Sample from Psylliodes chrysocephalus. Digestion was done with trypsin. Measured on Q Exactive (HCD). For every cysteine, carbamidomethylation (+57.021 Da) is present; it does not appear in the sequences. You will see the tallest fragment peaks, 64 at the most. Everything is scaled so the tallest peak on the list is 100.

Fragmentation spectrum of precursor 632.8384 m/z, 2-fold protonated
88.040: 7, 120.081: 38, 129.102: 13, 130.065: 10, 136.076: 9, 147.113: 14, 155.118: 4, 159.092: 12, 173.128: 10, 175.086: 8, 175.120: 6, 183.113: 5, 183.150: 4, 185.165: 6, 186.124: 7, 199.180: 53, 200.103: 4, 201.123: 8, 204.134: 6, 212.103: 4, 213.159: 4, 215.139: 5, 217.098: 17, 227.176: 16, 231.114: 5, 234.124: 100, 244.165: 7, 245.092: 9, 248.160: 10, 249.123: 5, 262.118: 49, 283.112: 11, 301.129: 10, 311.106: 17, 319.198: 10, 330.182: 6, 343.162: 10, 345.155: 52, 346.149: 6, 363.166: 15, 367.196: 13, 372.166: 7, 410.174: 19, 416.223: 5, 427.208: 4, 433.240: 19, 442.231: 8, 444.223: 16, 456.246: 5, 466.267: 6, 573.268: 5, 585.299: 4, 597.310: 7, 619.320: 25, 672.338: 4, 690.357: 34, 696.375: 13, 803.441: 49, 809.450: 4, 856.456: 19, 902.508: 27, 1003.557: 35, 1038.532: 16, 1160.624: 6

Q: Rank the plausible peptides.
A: NFTVLAWNATK [near certain, 99%]

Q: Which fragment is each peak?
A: 120.081 (immonium F); 129.102 (y_1-H2O); 147.113 (y_1); 159.092 (immonium W); 173.128 (int. TV-CO); 183.113 (int. TV-H2O); 185.165 (int. VL-CO); 201.123 (int. TV); 213.159 (int. VL); 231.114 (int. FT-H2O); 234.124 (a_2); 245.092 (b_2-NH3); 248.160 (y_2); 249.123 (int. FT); 262.118 (b_2); 301.129 (int. WN); 319.198 (y_3); 345.155 (b_3-H2O); 363.166 (b_3); 372.166 (int. AWN); 433.240 (y_4); 444.223 (b_4-H2O); 619.320 (y_5); 690.357 (y_6); 803.441 (y_7); 902.508 (y_8); 1003.557 (y_9)
Likely also present: IINDIVMVYGK/2 at m/z 632.85, with 204.134 (y_2); 227.176 (b_2); 367.196 (y_3); 456.246 (b_4); 466.267 (y_4); 597.310 (y_5); 696.375 (y_6); 1038.532 (y_9)